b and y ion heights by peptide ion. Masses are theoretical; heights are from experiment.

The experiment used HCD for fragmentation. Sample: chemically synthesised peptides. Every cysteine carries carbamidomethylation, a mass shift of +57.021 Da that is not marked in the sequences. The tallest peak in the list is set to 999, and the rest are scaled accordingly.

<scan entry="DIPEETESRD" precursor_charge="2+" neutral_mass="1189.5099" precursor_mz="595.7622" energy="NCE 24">
<peakList>
<ion mz="229.1183" I="30" assignment="b2"/>
<ion mz="481.7067" I="999" assignment="y8^2"/>
<ion mz="607.2682" I="10" assignment="y5"/>
<ion mz="736.3108" I="20" assignment="y6"/>
<ion mz="865.3534" I="10" assignment="y7"/>
<ion mz="962.4061" I="80" assignment="y8"/>
</peakList>
</scan>

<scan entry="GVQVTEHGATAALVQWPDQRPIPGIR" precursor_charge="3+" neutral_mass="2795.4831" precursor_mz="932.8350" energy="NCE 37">
<peakList>
<ion mz="157.0972" I="330" assignment="b2"/>
<ion mz="175.1190" I="719" assignment="y1"/>
<ion mz="285.1557" I="799" assignment="b3"/>
<ion mz="442.2773" I="230" assignment="y4"/>
<ion mz="468.7905" I="689" assignment="y8^2"/>
<ion mz="574.8304" I="100" assignment="y10^2"/>
<ion mz="652.4141" I="270" assignment="y6"/>
<ion mz="808.3948" I="110" assignment="b8"/>
<ion mz="837.9756" I="100" assignment="y14^2"/>
<ion mz="873.4941" I="230" assignment="y15^2"/>
<ion mz="909.0127" I="150" assignment="y16^2"/>
<ion mz="936.5737" I="579" assignment="y8"/>
<ion mz="959.5365" I="250" assignment="y17^2"/>
<ion mz="995.0551" I="150" assignment="y18^2"/>
<ion mz="1023.5658" I="999" assignment="y19^2"/>
<ion mz="1092.0952" I="490" assignment="y20^2"/>
<ion mz="1148.6534" I="120" assignment="y10"/>
<ion mz="1156.6166" I="130" assignment="y21^2"/>
<ion mz="1207.1404" I="270" assignment="y22^2"/>
<ion mz="1256.6746" I="240" assignment="y23^2"/>
<ion mz="1334.7063" I="100" assignment="b14"/>
</peakList>
</scan>

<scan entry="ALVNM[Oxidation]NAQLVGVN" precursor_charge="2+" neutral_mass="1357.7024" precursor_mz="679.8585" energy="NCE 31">
<peakList>
<ion mz="133.0608" I="849" assignment="y1"/>
<ion mz="185.1284" I="180" assignment="b2"/>
<ion mz="232.1292" I="150" assignment="y2"/>
<ion mz="284.1969" I="120" assignment="b3"/>
<ion mz="289.1506" I="270" assignment="y3"/>
<ion mz="388.2191" I="150" assignment="y4"/>
<ion mz="398.2398" I="70" assignment="b4"/>
<ion mz="545.2752" I="90" assignment="b5"/>
<ion mz="659.3181" I="150" assignment="b6"/>
<ion mz="730.3552" I="260" assignment="b7"/>
<ion mz="858.4138" I="999" assignment="b8"/>
<ion mz="971.4979" I="819" assignment="b9"/>
<ion mz="1070.5663" I="100" assignment="b10"/>
<ion mz="1127.5878" I="310" assignment="b11"/>
</peakList>
</scan>

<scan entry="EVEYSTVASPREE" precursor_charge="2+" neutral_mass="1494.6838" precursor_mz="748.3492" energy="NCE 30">
<peakList>
<ion mz="148.0604" I="20" assignment="y1"/>
<ion mz="229.1183" I="619" assignment="b2"/>
<ion mz="358.1609" I="500" assignment="b3"/>
<ion mz="433.2041" I="40" assignment="y3"/>
<ion mz="488.2407" I="20" assignment="y9^2"/>
<ion mz="521.2242" I="90" assignment="b4"/>
<ion mz="530.2569" I="400" assignment="y4"/>
<ion mz="608.2562" I="30" assignment="b5"/>
<ion mz="617.2889" I="599" assignment="y5"/>
<ion mz="688.3260" I="999" assignment="y6"/>
<ion mz="709.3039" I="30" assignment="b6"/>
<ion mz="787.3945" I="400" assignment="y7"/>
<ion mz="888.4421" I="420" assignment="y8"/>
<ion mz="975.4742" I="659" assignment="y9"/>
<ion mz="1138.5375" I="320" assignment="y10"/>
<ion mz="1219.5953" I="10" assignment="b11"/>
<ion mz="1267.5801" I="260" assignment="y11"/>
</peakList>
</scan>

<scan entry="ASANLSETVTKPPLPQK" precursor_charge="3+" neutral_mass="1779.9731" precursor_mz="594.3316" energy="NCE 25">
<peakList>
<ion mz="147.1128" I="20" assignment="y1"/>
<ion mz="159.0764" I="250" assignment="b2"/>
<ion mz="230.1135" I="20" assignment="b3"/>
<ion mz="340.2105" I="50" assignment="y6^2"/>
<ion mz="344.1565" I="70" assignment="b4"/>
<ion mz="372.2242" I="90" assignment="y3"/>
<ion mz="404.2580" I="10" assignment="y7^2"/>
<ion mz="454.7818" I="20" assignment="y8^2"/>
<ion mz="457.2405" I="70" assignment="b5"/>
<ion mz="504.3160" I="20" assignment="y9^2"/>
<ion mz="554.8398" I="80" assignment="y10^2"/>
<ion mz="582.3610" I="20" assignment="y5"/>
<ion mz="619.3611" I="150" assignment="y11^2"/>
<ion mz="662.8772" I="999" assignment="y12^2"/>
<ion mz="679.4138" I="220" assignment="y6"/>
<ion mz="719.4192" I="440" assignment="y13^2"/>
<ion mz="776.4407" I="619" assignment="y14^2"/>
<ion mz="807.5087" I="30" assignment="y7"/>
<ion mz="811.9592" I="779" assignment="y15^2"/>
<ion mz="817.9410" I="20" assignment="b16^2"/>
<ion mz="855.4753" I="190" assignment="y16^2"/>
<ion mz="908.5564" I="70" assignment="y8"/>
<ion mz="1007.6248" I="20" assignment="y9"/>
<ion mz="1108.6725" I="20" assignment="y10"/>
<ion mz="1324.7471" I="10" assignment="y12"/>
</peakList>
</scan>

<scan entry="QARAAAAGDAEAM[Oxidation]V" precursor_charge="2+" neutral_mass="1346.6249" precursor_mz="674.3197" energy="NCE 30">
<peakList>
<ion mz="265.1216" I="809" assignment="y2"/>
<ion mz="336.1588" I="320" assignment="y3"/>
<ion mz="406.7041" I="190" assignment="b9^2"/>
<ion mz="442.2227" I="390" assignment="b10^2"/>
<ion mz="506.7440" I="999" assignment="b11^2"/>
<ion mz="542.2625" I="549" assignment="b12^2"/>
<ion mz="569.3154" I="150" assignment="b6"/>
<ion mz="615.7802" I="110" assignment="b13^2"/>
<ion mz="640.3525" I="140" assignment="b7"/>
<ion mz="697.3740" I="110" assignment="b8"/>
<ion mz="812.4009" I="460" assignment="b9"/>
<ion mz="883.4380" I="300" assignment="b10"/>
<ion mz="1012.4807" I="619" assignment="b11"/>
<ion mz="1083.5178" I="559" assignment="b12"/>
</peakList>
</scan>

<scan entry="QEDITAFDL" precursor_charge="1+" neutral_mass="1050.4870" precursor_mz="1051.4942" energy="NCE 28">
<peakList>
<ion mz="247.1288" I="136" assignment="y2"/>
<ion mz="258.1085" I="318" assignment="b2"/>
<ion mz="373.1354" I="999" assignment="b3"/>
<ion mz="394.1973" I="193" assignment="y3"/>
<ion mz="486.2195" I="511" assignment="b4"/>
<ion mz="566.2820" I="193" assignment="y5"/>
<ion mz="587.2672" I="363" assignment="b5"/>
<ion mz="658.3043" I="431" assignment="b6"/>
<ion mz="805.3727" I="261" assignment="b7"/>
<ion mz="920.3996" I="250" assignment="b8"/>
</peakList>
</scan>

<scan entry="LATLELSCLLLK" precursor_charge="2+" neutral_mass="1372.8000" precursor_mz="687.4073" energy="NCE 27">
<peakList>
<ion mz="147.1128" I="140" assignment="y1"/>
<ion mz="185.1284" I="350" assignment="b2"/>
<ion mz="260.1969" I="190" assignment="y2"/>
<ion mz="286.1761" I="390" assignment="b3"/>
<ion mz="373.2809" I="110" assignment="y3"/>
<ion mz="399.2602" I="70" assignment="b4"/>
<ion mz="486.3650" I="40" assignment="y4"/>
<ion mz="488.2808" I="30" assignment="y8^2"/>
<ion mz="528.3028" I="150" assignment="b5"/>
<ion mz="544.8228" I="50" assignment="y9^2"/>
<ion mz="595.3467" I="160" assignment="y10^2"/>
<ion mz="630.8652" I="20" assignment="y11^2"/>
<ion mz="641.3868" I="50" assignment="b6"/>
<ion mz="646.3956" I="170" assignment="y5"/>
<ion mz="728.4189" I="20" assignment="b7"/>
<ion mz="733.4277" I="659" assignment="y6"/>
<ion mz="846.5117" I="679" assignment="y7"/>
<ion mz="888.4495" I="20" assignment="b8"/>
<ion mz="975.5543" I="999" assignment="y8"/>
<ion mz="1001.5336" I="40" assignment="b9"/>
<ion mz="1088.6384" I="350" assignment="y9"/>
<ion mz="1114.6177" I="40" assignment="b10"/>
<ion mz="1189.6860" I="370" assignment="y10"/>
<ion mz="1227.7018" I="20" assignment="b11"/>
<ion mz="1260.7231" I="80" assignment="y11"/>
</peakList>
</scan>

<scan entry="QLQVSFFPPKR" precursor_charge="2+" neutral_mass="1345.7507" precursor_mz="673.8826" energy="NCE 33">
<peakList>
<ion mz="175.1190" I="260" assignment="y1"/>
<ion mz="242.1499" I="260" assignment="b2"/>
<ion mz="303.2139" I="10" assignment="y2"/>
<ion mz="370.2085" I="310" assignment="b3"/>
<ion mz="400.2667" I="120" assignment="y3"/>
<ion mz="439.7478" I="50" assignment="y7^2"/>
<ion mz="469.2769" I="40" assignment="b4"/>
<ion mz="489.2820" I="30" assignment="y8^2"/>
<ion mz="497.3195" I="889" assignment="y4"/>
<ion mz="553.3113" I="50" assignment="y9^2"/>
<ion mz="556.3090" I="20" assignment="b5"/>
<ion mz="609.8533" I="40" assignment="y10^2"/>
<ion mz="644.3879" I="390" assignment="y5"/>
<ion mz="791.4563" I="300" assignment="y6"/>
<ion mz="878.4883" I="999" assignment="y7"/>
<ion mz="977.5567" I="519" assignment="y8"/>
<ion mz="1105.6152" I="509" assignment="y9"/>
<ion mz="1218.6993" I="30" assignment="y10"/>
</peakList>
</scan>

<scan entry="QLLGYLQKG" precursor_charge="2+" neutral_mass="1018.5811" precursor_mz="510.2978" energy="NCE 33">
<peakList>
<ion mz="204.1343" I="839" assignment="y2"/>
<ion mz="242.1499" I="589" assignment="b2"/>
<ion mz="332.1928" I="200" assignment="y3"/>
<ion mz="333.1845" I="40" assignment="y6^2"/>
<ion mz="355.2340" I="170" assignment="b3"/>
<ion mz="445.2769" I="400" assignment="y4"/>
<ion mz="446.2686" I="120" assignment="y8^2"/>
<ion mz="575.3188" I="240" assignment="b5"/>
<ion mz="608.3402" I="290" assignment="y5"/>
<ion mz="665.3617" I="999" assignment="y6"/>
<ion mz="688.4028" I="100" assignment="b6"/>
<ion mz="778.4457" I="709" assignment="y7"/>
<ion mz="891.5298" I="80" assignment="y8"/>
</peakList>
</scan>

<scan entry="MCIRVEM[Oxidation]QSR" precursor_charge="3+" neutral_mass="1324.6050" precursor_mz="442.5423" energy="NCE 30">
<peakList>
<ion mz="175.1190" I="86" assignment="y1"/>
<ion mz="262.1510" I="34" assignment="y2"/>
<ion mz="292.0784" I="103" assignment="b2"/>
<ion mz="390.2096" I="69" assignment="y3"/>
<ion mz="461.2322" I="103" assignment="y7^2"/>
<ion mz="517.7742" I="568" assignment="y8^2"/>
<ion mz="537.2449" I="34" assignment="y4"/>
<ion mz="597.7896" I="999" assignment="y9^2"/>
<ion mz="765.3560" I="34" assignment="y6"/>
</peakList>
</scan>